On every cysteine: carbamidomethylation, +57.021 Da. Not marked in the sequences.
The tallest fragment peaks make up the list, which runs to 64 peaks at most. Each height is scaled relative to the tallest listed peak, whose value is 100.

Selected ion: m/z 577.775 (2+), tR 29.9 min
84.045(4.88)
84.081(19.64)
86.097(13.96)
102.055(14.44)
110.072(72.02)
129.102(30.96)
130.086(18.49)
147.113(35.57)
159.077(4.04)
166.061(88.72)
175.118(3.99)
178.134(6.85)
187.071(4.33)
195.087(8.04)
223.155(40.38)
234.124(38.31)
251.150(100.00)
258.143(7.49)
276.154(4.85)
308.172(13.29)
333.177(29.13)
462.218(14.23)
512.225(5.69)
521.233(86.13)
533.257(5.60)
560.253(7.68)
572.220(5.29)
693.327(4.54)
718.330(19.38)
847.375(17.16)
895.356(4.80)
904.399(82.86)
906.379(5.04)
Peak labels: {"y1 +K": 147.113, "y2 +E": 276.154, "y3 +G": 333.177, "y4 +E": 462.218, "y5 +A": 533.257, "y8 +GGA": 718.330, "y9 +E": 847.375, "y10 +G": 904.399, "y11^2+ +H": 521.233, "b2 +IH": 251.150, "b3 +G": 308.172, "b8": 693.327, "y1-H2O": 129.102, "y1-NH3": 130.086, "y2-H2O": 258.143, "y11-H2O^2+": 512.225, "a2": 223.155, "internal GE-CO": 159.077, "internal GE": 187.071, "internal HG": 195.087, "Imm-E-H2O": 84.045, "Imm-K-NH3": 84.081, "Imm-L/I": 86.097, "Imm-E": 102.055, "Imm-H": 110.072}
Candidate sequences:
  IHGEGGAAEGEK	99%
Modifications: none | Molecular formula: C47H75N15O19 | Share of listed intensity explained: 80% | Backbone bonds with an ion: 9 of 11 | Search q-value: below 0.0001 | Precursor neutral mass: 1153.535 Da

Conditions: The specimen is from Glycine max. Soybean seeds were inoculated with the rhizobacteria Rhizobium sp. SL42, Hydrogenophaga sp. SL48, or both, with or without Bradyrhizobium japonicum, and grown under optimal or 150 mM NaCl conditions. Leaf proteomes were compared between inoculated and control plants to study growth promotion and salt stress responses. Cleavage enzyme: trypsin. Tandem mass spectra were obtained on Q Exactive HF.